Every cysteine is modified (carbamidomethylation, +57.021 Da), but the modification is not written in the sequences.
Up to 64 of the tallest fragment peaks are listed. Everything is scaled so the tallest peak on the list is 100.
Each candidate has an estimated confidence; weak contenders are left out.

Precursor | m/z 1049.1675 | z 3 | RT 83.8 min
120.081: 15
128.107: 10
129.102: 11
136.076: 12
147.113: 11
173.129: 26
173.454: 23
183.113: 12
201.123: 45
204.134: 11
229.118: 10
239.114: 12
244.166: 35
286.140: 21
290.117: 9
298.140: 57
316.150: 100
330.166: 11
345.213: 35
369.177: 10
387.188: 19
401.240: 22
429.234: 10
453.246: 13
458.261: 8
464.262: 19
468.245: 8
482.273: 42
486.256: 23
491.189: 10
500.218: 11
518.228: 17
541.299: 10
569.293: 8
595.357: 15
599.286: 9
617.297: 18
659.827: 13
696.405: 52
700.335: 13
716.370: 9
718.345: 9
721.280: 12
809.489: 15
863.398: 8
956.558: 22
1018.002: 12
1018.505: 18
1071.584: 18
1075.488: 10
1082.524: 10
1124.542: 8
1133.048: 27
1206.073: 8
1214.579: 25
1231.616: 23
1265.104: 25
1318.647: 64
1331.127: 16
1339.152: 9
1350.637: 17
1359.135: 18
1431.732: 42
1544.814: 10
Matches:
1. VTDLGMTYTENFNDILSCDFITIHTPK (0.99)
PTMs: only the fixed ones | Formula: C139H213N33O46S2 | Bonds covered: 22 of 26 | Organism: Sulfurospirillum multivorans | Observed mass: 3144.481 Da
Marked peaks: 120.081 -> immonium F; 129.102 -> y1-H2O; 136.076 -> immonium Y; 147.113 -> y1; 173.129 -> a2; 183.113 -> b2-H2O; 201.123 -> b2; 229.118 -> int. DL; 239.114 -> int. HT; 244.166 -> y2; 286.140 -> int. DLG; 290.117 -> int. GMT; 298.140 -> b3-H2O; 316.150 -> b3; 330.166 -> int. TDL; 345.213 -> y3; 387.188 -> int. TDLG; 401.240 -> a4; 429.234 -> b4; 453.246 -> int. TIHT; 458.261 -> a5; 464.262 -> y4-H2O; 468.245 -> b5-H2O; 482.273 -> y4; 486.256 -> b5; 491.189 -> int. NFND; 595.357 -> y5; 599.286 -> b6-H2O; 617.297 -> b6; 659.827 -> y11²⁺; 696.405 -> y6; 700.335 -> b7-H2O; 716.370 -> y12²⁺; 718.345 -> b7; 809.489 -> y7; 863.398 -> b8-H2O; 956.558 -> y8; 1018.002 -> y17²⁺; 1018.505 -> y17²⁺ 13C; 1071.584 -> y9; 1082.524 -> y18²⁺; 1124.542 -> y19-NH3²⁺; 1133.048 -> y19²⁺; 1206.073 -> y20-NH3²⁺; 1214.579 -> y20²⁺; 1231.616 -> y10; 1265.104 -> y21²⁺; 1318.647 -> y11; 1359.135 -> y23²⁺; 1431.732 -> y12; 1544.814 -> y13

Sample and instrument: Species listed for the study: Sulfurospirillum multivorans and Sulfurospirillum cavolei NBRC 109482. The sample was digested using trypsin. Spectra were acquired by HCD fragmentation; the instrument was Orbitrap Fusion.